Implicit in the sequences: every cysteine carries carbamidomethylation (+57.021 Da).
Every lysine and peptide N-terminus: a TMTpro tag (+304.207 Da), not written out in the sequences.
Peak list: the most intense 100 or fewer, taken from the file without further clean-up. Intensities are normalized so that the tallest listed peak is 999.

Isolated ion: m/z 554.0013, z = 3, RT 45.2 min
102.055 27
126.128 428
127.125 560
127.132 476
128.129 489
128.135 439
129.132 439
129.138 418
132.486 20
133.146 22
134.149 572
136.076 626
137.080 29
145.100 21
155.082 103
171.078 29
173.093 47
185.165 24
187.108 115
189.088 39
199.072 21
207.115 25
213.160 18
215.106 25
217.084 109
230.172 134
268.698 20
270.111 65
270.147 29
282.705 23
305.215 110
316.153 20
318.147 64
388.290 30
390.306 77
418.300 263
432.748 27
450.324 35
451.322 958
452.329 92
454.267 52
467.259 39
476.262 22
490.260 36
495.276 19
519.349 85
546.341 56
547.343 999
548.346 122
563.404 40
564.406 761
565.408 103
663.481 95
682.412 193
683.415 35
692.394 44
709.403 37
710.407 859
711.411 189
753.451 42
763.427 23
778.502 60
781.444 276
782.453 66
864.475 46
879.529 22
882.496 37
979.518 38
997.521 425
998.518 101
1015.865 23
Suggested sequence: LEYATDVLK (confidence 99%)
Bond coverage: 8 of 8 | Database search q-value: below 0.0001 | Measured neutral mass: 1658.982 Da
Fragment matches: imm(E) 102.06 | reporter ion 126.13 | reporter ion 127.13 | reporter ion 127.13 | reporter ion 128.13 | reporter ion 128.14 | reporter ion 129.13 | reporter ion 129.14 | reporter ion 133.15 | reporter ion 134.15 | imm(Y) 136.08 | imm(Y) iso1 137.08 | internal AT-H2O 155.08 | internal AT 173.09 | internal VL-CO 185.17 | internal TD-CO 189.09 | internal TD-H2O 199.07 | internal VL 213.16 | internal TD 217.08 | y2^2 282.71 | whole tag 305.22 | internal TDV 316.15 | a1 390.31 | b1 418.30 | y1 451.32 | y1 iso1 452.33 | a2 519.35 | b2 547.34 | b2 iso1 548.35 | y2 564.41 | y2 iso1 565.41 | y3 663.48 | a3 682.41 | a3 iso1 683.42 | b3-H2O 692.39 | b3 710.41 | b3 iso1 711.41 | a4 753.45 | b4-H2O 763.43 | y4 778.50 | b4 781.44 | b4 iso1 782.45 | b5-H2O 864.48 | b5 882.50 | b6-H2O 979.52 | b6 997.52 | b6 iso1 998.52

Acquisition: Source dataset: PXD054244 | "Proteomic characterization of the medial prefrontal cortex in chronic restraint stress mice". This sample is of Mus musculus origin. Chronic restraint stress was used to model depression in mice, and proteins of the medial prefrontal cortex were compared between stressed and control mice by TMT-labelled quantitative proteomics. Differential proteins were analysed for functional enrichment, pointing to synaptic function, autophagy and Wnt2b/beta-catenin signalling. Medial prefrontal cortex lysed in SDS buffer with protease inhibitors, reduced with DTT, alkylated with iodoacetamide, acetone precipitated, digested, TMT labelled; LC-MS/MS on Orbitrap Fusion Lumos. Sample details: material: medial prefrontal cortex. Proteolysis: trypsin. Spectrometer: Orbitrap Fusion Lumos.